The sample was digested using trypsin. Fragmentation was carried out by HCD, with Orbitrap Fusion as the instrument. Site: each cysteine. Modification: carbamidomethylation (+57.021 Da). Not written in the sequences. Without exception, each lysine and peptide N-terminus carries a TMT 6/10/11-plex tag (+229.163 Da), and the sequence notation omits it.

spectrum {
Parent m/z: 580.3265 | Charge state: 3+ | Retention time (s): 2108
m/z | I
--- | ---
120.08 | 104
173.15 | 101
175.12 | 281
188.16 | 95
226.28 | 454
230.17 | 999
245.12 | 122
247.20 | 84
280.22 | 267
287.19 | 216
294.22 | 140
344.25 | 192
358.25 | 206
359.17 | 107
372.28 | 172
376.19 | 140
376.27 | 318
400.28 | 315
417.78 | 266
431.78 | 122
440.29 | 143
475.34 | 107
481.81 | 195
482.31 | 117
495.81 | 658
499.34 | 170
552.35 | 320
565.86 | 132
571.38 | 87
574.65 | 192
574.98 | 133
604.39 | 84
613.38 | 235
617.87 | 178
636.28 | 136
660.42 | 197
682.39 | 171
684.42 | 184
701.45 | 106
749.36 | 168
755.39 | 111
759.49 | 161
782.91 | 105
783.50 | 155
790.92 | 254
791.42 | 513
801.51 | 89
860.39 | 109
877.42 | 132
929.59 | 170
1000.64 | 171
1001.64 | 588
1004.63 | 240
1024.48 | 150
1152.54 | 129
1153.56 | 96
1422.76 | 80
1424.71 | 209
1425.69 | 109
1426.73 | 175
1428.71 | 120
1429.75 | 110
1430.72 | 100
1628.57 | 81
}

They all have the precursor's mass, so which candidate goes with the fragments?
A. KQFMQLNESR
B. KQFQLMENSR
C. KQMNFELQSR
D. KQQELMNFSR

B

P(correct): 99%
Peak annotations: 120.08 [immonium F], 175.12 [y1], 230.17 [intact tag], 245.12 [y2-NH3], 294.22 [b1²⁺], 358.25 [b2²⁺], 359.17 [y3-NH3], 376.19 [y3], 431.78 [b3²⁺], 495.81 [b4²⁺], 552.35 [b5²⁺], 574.65 [precursor-NH3³⁺], 617.87 [b6²⁺], 636.28 [y5], 682.39 [b7²⁺], 749.36 [y6], 860.39 [y7-NH3], 877.42 [y7], 1024.48 [y8], 1152.54 [y9]